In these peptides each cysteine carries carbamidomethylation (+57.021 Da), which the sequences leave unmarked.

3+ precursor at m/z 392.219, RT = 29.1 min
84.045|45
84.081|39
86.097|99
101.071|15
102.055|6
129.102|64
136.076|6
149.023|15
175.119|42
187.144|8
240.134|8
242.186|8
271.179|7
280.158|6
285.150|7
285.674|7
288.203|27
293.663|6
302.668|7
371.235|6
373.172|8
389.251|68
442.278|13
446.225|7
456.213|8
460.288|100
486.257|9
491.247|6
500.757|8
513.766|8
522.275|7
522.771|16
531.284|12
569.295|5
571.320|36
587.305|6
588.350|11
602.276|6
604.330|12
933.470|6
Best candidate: IKEDTQATIR (0.99)
Mods: none
Calculated mass: 1173.6354 Da
Share of listed intensity explained: 77%
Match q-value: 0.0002
Source protein: Proline--tRNA ligase (proS, D8DWB5)
Location: 454-463
Organism: Segatella baroniae
Precursor neutral mass: 1173.635 Da
Fragment assignments: imm(E-H2O) 84.05, imm(K-NH3) 84.08, imm(L/I) 86.10, imm(Q) 101.07, imm(E) 102.06, y1 175.12, b2 242.19, y2-NH3 271.18, b5-H2O²⁺ 285.15, y5-H2O²⁺ 285.67, y2 288.20, int. KED 373.17, y3 389.25, y4-H2O 442.28, y4 460.29, b4 486.26, y9-H2O²⁺ 522.28, y9-NH3²⁺ 522.77, y9²⁺ 531.28, b5-H2O 569.30, y5-NH3 571.32, b5 587.31, y5 588.35, y8 933.47

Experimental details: Source species: Segatella baroniae B14. Proteolysis: trypsin. MS2 spectra: HCD, acquired on Q Exactive HF.